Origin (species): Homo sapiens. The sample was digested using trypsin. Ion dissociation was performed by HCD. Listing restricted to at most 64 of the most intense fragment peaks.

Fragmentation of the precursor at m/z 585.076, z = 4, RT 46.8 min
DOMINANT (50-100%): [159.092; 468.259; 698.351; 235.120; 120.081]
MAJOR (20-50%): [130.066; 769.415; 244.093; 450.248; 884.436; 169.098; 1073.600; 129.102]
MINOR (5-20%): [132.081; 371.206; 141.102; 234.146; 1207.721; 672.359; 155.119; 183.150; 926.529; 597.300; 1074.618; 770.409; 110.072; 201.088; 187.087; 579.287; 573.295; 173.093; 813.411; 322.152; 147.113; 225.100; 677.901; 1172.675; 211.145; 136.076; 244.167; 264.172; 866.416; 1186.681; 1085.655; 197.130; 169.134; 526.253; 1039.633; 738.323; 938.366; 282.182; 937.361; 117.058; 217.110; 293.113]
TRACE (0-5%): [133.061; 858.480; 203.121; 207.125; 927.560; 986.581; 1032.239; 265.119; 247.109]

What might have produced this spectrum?
APLSKVRLVDAGFVWTEPHSK
Confidence: confident

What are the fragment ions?
- 110.072: imm(H)
- 120.081: imm(F)
- 129.102: y1-H2O
- 141.102: a2
- 147.113: y1
- 159.092: imm(W)
- 169.098: b2
- 183.150: PL-CO internal
- 207.125: PH-CO internal
- 211.145: PL internal
- 225.100: HS internal
- 234.146: y2
- 235.120: PH internal
- 244.093: DAG internal
- 264.172: b3-H2O
- 282.182: b3
- 322.152: PHS internal
- 371.206: y3
- 450.248: y4-H2O
- 468.259: y4
- 579.287: y5-H2O
- 597.300: y5
- 677.901: b13 2+
- 698.351: y6
- 866.416: y7-H2O
- 884.436: y7
- 1207.721: b12

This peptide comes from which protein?
60S ribosomal export protein NMD3 (NMD3, Q96D46), residues 88 to 108.